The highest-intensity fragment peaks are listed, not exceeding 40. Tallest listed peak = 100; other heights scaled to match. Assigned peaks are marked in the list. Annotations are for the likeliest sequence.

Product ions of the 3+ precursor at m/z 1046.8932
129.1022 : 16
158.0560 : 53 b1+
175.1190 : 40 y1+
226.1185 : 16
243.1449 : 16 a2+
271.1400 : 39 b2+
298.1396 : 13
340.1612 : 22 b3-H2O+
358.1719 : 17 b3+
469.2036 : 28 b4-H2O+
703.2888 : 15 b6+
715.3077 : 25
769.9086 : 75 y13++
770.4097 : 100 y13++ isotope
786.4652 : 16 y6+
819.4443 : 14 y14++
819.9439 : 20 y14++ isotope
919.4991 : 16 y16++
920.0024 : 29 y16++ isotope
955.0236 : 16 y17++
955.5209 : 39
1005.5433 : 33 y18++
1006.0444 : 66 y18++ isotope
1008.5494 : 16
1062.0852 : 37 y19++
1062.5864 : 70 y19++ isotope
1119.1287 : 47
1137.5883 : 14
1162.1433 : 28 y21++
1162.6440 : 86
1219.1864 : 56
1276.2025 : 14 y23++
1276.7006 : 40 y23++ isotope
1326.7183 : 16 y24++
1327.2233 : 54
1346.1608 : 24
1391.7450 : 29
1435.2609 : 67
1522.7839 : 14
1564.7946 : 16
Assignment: [Carbamyl]-NISETDLSLLTATVVPPSGREEPC[Carbamidomethyl]LLKR
Confidence: 99%
Mods: carbamylation on the N-terminus and carbamidomethylation on C24 | Calculated mass: 3137.6391 Da | Precursor error: +6.0 ppm | Matched intensity: 60% | Backbone bonds with an ion: 15 of 27 | Species: Homo sapiens | Stretches of unproven order: S8-L9, T13-V14, P16-E22, P23-K27

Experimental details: Sample source (organism): Homo sapiens. Recorded for this sample: clinical group: histologically normal; time: adult; material: natural killer cells; extract: basic reversed-phase peptide fractionation; method: basic reversed-phase fractionation, LTQ Orbitrap Elite; fraction: 21. Peptide fragmentation: HCD.